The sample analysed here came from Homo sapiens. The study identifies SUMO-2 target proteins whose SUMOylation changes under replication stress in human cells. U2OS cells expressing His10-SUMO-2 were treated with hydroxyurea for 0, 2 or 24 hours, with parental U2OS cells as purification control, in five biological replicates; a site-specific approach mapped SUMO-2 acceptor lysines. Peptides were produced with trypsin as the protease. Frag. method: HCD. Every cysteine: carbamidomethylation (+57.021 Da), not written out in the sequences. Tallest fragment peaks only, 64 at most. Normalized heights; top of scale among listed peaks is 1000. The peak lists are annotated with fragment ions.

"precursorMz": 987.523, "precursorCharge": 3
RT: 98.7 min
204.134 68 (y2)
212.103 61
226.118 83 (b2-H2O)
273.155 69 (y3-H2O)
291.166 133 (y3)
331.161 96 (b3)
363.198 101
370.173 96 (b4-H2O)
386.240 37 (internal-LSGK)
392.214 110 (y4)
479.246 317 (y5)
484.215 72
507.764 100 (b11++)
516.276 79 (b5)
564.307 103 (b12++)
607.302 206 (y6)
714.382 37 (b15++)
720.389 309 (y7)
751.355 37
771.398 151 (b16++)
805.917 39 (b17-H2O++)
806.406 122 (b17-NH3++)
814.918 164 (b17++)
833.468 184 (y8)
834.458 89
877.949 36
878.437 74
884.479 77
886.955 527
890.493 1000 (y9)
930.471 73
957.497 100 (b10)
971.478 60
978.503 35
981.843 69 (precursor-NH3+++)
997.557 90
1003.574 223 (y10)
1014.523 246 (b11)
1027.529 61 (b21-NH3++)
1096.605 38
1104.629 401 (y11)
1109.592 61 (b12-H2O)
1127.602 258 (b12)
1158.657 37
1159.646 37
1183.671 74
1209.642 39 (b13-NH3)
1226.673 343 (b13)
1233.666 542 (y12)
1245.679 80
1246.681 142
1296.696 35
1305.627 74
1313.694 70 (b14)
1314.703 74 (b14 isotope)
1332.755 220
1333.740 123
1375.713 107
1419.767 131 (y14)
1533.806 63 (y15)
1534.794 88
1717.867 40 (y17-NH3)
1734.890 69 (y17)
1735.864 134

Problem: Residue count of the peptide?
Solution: 30 residues in total.

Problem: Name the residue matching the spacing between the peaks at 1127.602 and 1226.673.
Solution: Subtraction gives 99.071, which matches the residue mass of valine (V) (99.068).

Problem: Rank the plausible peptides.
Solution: [Carbamyl]-SLSGKPSGSLGIVSNNSVETIGLLQSTSGK, near certain

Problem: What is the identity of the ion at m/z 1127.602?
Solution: mz=1127.602; ion=b12; description=the first 12 residues (SLSGKPSGSLGI), charge 1+